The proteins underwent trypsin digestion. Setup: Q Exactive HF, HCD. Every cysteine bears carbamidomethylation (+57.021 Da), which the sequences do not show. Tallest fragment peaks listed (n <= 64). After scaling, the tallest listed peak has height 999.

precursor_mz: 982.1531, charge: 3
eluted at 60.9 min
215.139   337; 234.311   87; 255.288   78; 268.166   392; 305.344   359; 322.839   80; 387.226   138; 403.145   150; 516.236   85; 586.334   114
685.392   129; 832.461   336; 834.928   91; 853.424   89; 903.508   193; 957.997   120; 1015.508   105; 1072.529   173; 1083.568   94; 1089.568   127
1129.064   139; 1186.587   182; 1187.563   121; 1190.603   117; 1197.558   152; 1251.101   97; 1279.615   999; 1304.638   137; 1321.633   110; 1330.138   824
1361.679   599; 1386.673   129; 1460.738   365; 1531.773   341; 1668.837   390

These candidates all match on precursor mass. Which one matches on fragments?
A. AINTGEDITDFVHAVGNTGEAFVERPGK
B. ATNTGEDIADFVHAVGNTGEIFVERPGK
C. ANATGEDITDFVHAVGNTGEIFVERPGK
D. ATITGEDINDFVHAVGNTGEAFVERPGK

Answer: D (ATITGEDINDFVHAVGNTGEAFVERPGK). Tally of matched b and y ions: 14 for A, 4 for B, 3 for C and 22 for D.

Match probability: 0.99
Peaks accounted for: int. TI = 215.14, b3-H2O = 268.17, b4 = 387.23, int. TGED = 403.15, y5 = 586.33, y6 = 685.39, y7 = 832.46, y16^2+ = 834.93, y8 = 903.51, y18^2+ = 958.00, y19^2+ = 1015.51, y20^2+ = 1072.53, y10 = 1089.57, y21^2+ = 1129.06, y22^2+ = 1186.59, y11 = 1190.60, y23^2+ = 1251.10, y24^2+ = 1279.62, y12 = 1304.64, y25-NH3^2+ = 1321.63, y25^2+ = 1330.14, y13 = 1361.68, y26^2+ = 1386.67, y14 = 1460.74, y15 = 1531.77, y16 = 1668.84